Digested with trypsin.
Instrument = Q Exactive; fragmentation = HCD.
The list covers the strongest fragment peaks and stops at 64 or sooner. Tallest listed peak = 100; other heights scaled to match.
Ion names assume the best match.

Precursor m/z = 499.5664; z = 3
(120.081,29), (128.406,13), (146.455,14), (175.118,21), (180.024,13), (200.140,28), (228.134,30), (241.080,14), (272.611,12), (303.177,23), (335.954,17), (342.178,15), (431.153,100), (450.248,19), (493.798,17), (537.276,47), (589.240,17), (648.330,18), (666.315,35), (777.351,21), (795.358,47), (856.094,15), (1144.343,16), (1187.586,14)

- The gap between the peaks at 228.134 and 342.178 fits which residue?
  The peaks are 114.044 apart, matching asparagine (N) with residue mass 114.043.

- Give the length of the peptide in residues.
  A total of 12 residues.

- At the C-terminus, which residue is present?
  Arginine, i.e. R.

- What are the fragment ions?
  175.12 = y(1) | 303.18 = y(2) | 450.25 = y(3) | 537.28 = y(4) | 666.32 = y(5) | 795.36 = y(6) | 228.13 = b(2) | 342.18 = b(3) | 589.24 = b(5) | 777.35 = y(6)-H2O | 200.14 = a(2) | 120.08 = Imm-F

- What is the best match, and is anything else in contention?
  NINC(+57.02)SIEESFQR
Assignment confidence: high, 99%